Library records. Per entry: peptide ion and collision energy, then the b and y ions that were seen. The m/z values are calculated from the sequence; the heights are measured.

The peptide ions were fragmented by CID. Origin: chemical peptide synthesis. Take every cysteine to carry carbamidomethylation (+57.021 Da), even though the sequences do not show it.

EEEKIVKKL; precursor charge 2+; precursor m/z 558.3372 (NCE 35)
244.184 : 1 y4(2+), 259.092 : 3 b2, 260.197 : 26 y2, 300.726 : 1 y5(2+), 315.161 : 1 b5(2+), 364.695 : 6 b6(2+), 364.773 : 6 y6(2+), 388.135 : 18 b3, 388.292 : 18 y3, 429.295 : 28 y7(2+),
487.360 : 14 y4, 492.790 : 100 b8(2+), 493.816 : 13 y8(2+), 516.230 : 4 b4, 600.444 : 12 y5, 629.314 : 8 b5, 728.383 : 27 b6, 728.539 : 27 y6, 856.477 : 16 b7, 857.582 : 13 y7,
984.572 : 2 b8, 986.624 : 1 y8

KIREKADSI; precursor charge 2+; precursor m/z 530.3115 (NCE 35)
219.134 : 11 y2, 242.186 : 1 b2, 328.216 : 3 b5(2+), 334.161 : 1 y3, 363.735 : 8 b6(2+), 398.287 : 9 b3, 405.198 : 3 y4, 409.722 : 3 y7(2+), 421.248 : 100 b7(2+), 464.764 : 77 b8(2+),
466.264 : 19 y8(2+), 527.330 : 1 b4, 533.293 : 1 y5, 655.425 : 17 b5, 662.336 : 2 y6, 726.462 : 9 b6, 818.437 : 8 y7, 841.489 : 12 b7, 928.521 : 1 b8, 931.521 : 6 y8

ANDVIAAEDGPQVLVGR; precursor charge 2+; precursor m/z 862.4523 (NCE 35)
301.114 : 9 b3, 331.209 : 18 y3, 400.183 : 13 b4, 413.251 : 1 y8(2+), 444.293 : 52 y4, 470.764 : 3 y9(2+), 513.267 : 22 b5, 535.285 : 1 y10(2+), 543.361 : 11 y5, 584.304 : 17 b6,
606.323 : 1 y12(2+), 655.341 : 22 b7, 662.865 : 3 y13(2+), 671.420 : 3 y6, 712.399 : 2 y14(2+), 768.473 : 46 y7, 784.384 : 26 b8, 825.494 : 86 y8, 899.411 : 33 b9, 940.521 : 85 y9,
956.432 : 17 b10, 1053.485 : 1 b11, 1069.564 : 83 y10, 1140.601 : 76 y11, 1181.543 : 6 b12, 1211.638 : 100 y12, 1280.612 : 38 b13, 1324.722 : 33 y13, 1393.696 : 20 b14, 1423.790 : 1 y14,
1492.764 : 46 b15, 1538.817 : 1 y15, 1549.786 : 2 b16, 1652.860 : 1 y16

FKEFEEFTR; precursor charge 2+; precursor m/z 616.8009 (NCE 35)
175.119 : 1 y1, 276.167 : 27 y2, 276.171 : 27 b2, 341.164 : 1 y5(2+), 341.166 : 1 b5(2+), 405.213 : 21 b3, 423.235 : 10 y3, 479.219 : 1 y7(2+), 479.221 : 1 b7(2+), 529.745 : 1 b8(2+),
543.267 : 18 y8(2+), 552.278 : 22 y4, 552.282 : 22 b4, 681.320 : 24 y5, 681.324 : 24 b5, 810.367 : 4 b6, 828.389 : 58 y6, 957.431 : 100 y7, 957.435 : 100 b7, 1058.483 : 3 b8,
1085.526 : 1 y8

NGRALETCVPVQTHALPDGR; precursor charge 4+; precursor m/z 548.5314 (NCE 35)
172.072 : 1 b2, 175.119 : 1 y1, 200.109 : 1 b4(2+), 222.614 : 1 y4(2+), 232.140 : 4 y2, 256.651 : 1 b5(2+), 279.156 : 1 y5(2+), 289.487 : 1 y8(3+), 314.674 : 1 y6(2+), 321.172 : 1 b6(2+),
328.173 : 1 b3, 332.174 : 1 y9(3+), 347.167 : 1 y3, 365.196 : 1 y10(3+), 371.696 : 3 b7(2+), 383.204 : 1 y7(2+), 397.547 : 25 y11(3+), 399.210 : 1 b4, 430.570 : 5 y12(3+), 433.728 : 2 y8(2+),
444.220 : 4 y4, 451.711 : 10 b8(2+), 483.914 : 4 y13(3+), 497.757 : 1 y9(2+), 501.245 : 29 b9(2+), 512.294 : 3 b5, 517.596 : 7 y14(3+), 521.928 : 1 b14(3+), 557.304 : 1 y5, 560.611 : 1 y15(3+),
583.302 : 1 b16(3+), 595.817 : 100 y11(2+), 598.305 : 1 y16(3+), 599.306 : 1 b11(2+), 628.341 : 1 y6, 641.337 : 3 b6, 645.352 : 15 y12(2+), 663.335 : 1 b12(2+), 673.002 : 1 b19(3+), 713.859 : 1 b13(2+),
725.367 : 8 y13(2+), 742.384 : 1 b7, 765.400 : 1 y7, 775.891 : 3 y14(2+), 782.388 : 1 b14(2+), 817.907 : 1 b15(2+), 866.448 : 1 y8, 902.415 : 2 b8, 932.473 : 1 y17(2+), 994.506 : 1 y9,
1001.483 : 3 b9, 1010.523 : 1 y18(2+), 1039.034 : 1 y19(2+), 1190.628 : 1 y11

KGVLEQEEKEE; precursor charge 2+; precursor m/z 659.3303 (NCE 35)
186.124 : 1 b2, 264.163 : 1 b5(2+), 277.103 : 3 y2, 285.192 : 3 b3, 328.192 : 1 b6(2+), 392.714 : 1 b7(2+), 396.175 : 3 y6(2+), 398.276 : 11 b4, 405.198 : 10 y3, 457.235 : 1 b8(2+),
517.238 : 1 y8(2+), 521.282 : 5 b9(2+), 527.319 : 14 b5, 534.241 : 13 y4, 566.772 : 1 y9(2+), 585.804 : 100 b10(2+), 595.283 : 3 y10(2+), 663.283 : 1 y5, 784.420 : 29 b7, 791.342 : 6 y6,
913.463 : 51 b8, 920.384 : 10 y7, 1033.468 : 7 y8, 1041.557 : 47 b9, 1132.537 : 2 y9, 1170.600 : 1 b10, 1189.558 : 19 y10

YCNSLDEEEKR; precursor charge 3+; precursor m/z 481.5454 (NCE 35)
152.111 : 2 y2(2+), 175.119 : 3 y1, 216.632 : 2 y3(2+), 281.153 : 1 y4(2+), 303.214 : 7 y2, 324.101 : 28 b2, 345.674 : 14 y5(2+), 403.188 : 4 y6(2+), 432.257 : 4 y3, 438.144 : 2 b3,
459.730 : 12 y7(2+), 503.246 : 12 y8(2+), 525.176 : 3 b4, 560.267 : 100 y9(2+), 561.299 : 79 y4, 634.759 : 1 b10(2+), 638.260 : 2 b5, 640.283 : 73 y10(2+), 690.342 : 5 y5, 753.287 : 6 b6,
805.369 : 6 y6, 882.330 : 1 b7, 918.453 : 1 y7, 1005.485 : 1 y8, 1011.372 : 1 b8, 1140.415 : 1 b9

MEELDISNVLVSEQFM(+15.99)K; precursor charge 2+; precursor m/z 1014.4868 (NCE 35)
294.148 : 1 y2, 390.133 : 4 b3, 441.217 : 6 y3, 499.255 : 1 y8(2+), 503.217 : 4 b4, 569.275 : 9 y4, 605.810 : 1 y10(2+), 618.244 : 9 b5, 649.326 : 1 y11(2+), 698.318 : 12 y5,
731.328 : 14 b6, 763.382 : 1 y13(2+), 785.350 : 100 y6, 818.360 : 4 b7, 819.924 : 3 y14(2+), 884.418 : 45 y7, 884.445 : 45 y15(2+), 932.403 : 6 b8, 948.967 : 1 y16(2+), 997.502 : 65 y8,
1031.471 : 20 b9, 1096.571 : 12 y9, 1144.555 : 17 b10, 1210.614 : 16 y10, 1243.624 : 40 b11, 1297.646 : 47 y11, 1330.656 : 6 b12, 1410.730 : 12 y12, 1459.698 : 3 b13, 1525.757 : 11 y13,
1587.757 : 4 b14, 1638.841 : 3 y14, 1734.825 : 1 b15, 1767.883 : 1 y15, 1881.861 : 3 b16